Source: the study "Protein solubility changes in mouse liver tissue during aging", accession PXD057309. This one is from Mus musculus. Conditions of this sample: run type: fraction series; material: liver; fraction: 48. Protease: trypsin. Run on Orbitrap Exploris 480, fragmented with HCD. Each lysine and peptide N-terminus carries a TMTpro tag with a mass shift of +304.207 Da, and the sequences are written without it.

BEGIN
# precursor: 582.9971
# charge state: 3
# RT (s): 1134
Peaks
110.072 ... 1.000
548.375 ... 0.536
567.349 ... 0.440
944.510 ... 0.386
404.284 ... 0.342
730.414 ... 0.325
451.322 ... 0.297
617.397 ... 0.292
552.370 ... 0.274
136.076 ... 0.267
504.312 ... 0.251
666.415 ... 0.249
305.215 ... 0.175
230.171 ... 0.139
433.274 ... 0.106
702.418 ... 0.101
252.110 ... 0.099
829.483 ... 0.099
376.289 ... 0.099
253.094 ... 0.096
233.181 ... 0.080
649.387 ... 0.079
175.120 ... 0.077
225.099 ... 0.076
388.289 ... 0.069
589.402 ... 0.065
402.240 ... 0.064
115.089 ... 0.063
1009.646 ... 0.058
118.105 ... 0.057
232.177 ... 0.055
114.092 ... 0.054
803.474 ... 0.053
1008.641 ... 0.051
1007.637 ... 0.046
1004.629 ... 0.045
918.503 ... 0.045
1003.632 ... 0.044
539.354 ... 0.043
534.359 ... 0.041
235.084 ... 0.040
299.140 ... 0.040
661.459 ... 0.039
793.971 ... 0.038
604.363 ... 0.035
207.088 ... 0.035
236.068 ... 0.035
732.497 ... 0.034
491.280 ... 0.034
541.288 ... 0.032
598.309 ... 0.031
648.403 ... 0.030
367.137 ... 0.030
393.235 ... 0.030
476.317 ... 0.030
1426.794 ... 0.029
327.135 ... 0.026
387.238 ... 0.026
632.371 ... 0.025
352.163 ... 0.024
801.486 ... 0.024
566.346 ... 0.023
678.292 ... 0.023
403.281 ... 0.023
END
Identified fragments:
- 110.072: imm(H)
- 136.076: imm(Y)
- 225.099: int DH-CO
- 252.110: int HN
- 253.094: int DH
- 299.140: int YY-CO
- 305.215: tag ion
- 327.135: int YY
- 352.163: int VDH
- 367.137: int DHN
- 376.289: a1
- 393.235: y4-H2O^2
- 402.240: y4^2
- 404.284: b1
- 451.322: y1
- 534.359: y2-H2O
- 539.354: a2
- 541.288: b6^2
- 552.370: y2
- 567.349: b2
- 598.309: b7^2
- 648.403: y3-H2O
- 649.387: y3-NH3
- 666.415: y3
- 702.418: a3
- 730.414: b3
- 801.486: a4
- 803.474: y4
- 829.483: b4
- 918.503: y5
- 944.510: b5
Interpretation: VYYVDHNTK
Confidence: 99%
Also possible: none found
Modified residues: only the fixed ones; Precursor mass error: +5.5 ppm; Bond coverage: 8 of 8; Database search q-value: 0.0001; From protein: NEDD4-like E3 ubiquitin-protein ligase WWP2 (Wwp2, Q9DBH0); Precursor neutral mass: 1745.969 Da